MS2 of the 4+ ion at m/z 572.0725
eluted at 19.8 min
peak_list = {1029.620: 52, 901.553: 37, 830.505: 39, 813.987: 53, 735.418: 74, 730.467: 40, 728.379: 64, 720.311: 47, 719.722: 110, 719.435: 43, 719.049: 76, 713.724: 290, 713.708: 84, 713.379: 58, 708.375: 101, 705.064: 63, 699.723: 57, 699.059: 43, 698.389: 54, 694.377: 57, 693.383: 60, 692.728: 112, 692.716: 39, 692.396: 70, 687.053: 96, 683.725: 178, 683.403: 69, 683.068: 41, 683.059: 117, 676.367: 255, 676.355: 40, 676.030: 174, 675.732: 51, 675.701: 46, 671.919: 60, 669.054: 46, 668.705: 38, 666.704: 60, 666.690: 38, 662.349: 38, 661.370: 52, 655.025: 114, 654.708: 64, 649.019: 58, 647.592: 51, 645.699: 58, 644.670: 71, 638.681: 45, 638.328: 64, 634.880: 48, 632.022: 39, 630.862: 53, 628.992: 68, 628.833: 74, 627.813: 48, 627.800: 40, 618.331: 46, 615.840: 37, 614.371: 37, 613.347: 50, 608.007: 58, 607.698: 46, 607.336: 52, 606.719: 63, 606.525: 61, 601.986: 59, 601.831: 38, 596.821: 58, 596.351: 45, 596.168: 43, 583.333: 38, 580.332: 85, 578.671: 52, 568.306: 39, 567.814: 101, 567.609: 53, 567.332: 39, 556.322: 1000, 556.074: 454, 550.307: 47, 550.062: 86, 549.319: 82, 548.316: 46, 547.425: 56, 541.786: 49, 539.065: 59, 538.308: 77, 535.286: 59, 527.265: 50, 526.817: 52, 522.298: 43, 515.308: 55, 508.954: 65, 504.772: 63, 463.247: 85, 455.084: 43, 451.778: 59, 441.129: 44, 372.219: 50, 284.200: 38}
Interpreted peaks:
mz,ion
830.505,y7
901.553,y8
1029.620,y9
515.308,y9^2
813.987,y14^2
675.732,y18^3
628.833,b11^2
728.379,b13^2
638.328,b17^3
676.030,b18^3
713.724,b19^3
463.247,b8-H2O^2
556.074,prec-CH4SO^4
567.814,prec-NH3^4
556.322,prec-CH4SO^4 13C
676.367,b18^3 13C
Top candidate: [Acetyl]-AM[Oxidation]NGRARKEAIQATARELLK (90%)
Precursor error: +7.7 ppm
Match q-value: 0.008
Neutral mass: 2284.261 Da

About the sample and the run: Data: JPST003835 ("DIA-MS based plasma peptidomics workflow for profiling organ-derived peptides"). In terms of species, the sample is from Mus musculus. Experimental condition: material: liver; extract: endogenous peptide extract. No protease was added before measurement. Measurements were performed with timsTOF HT as the instrument.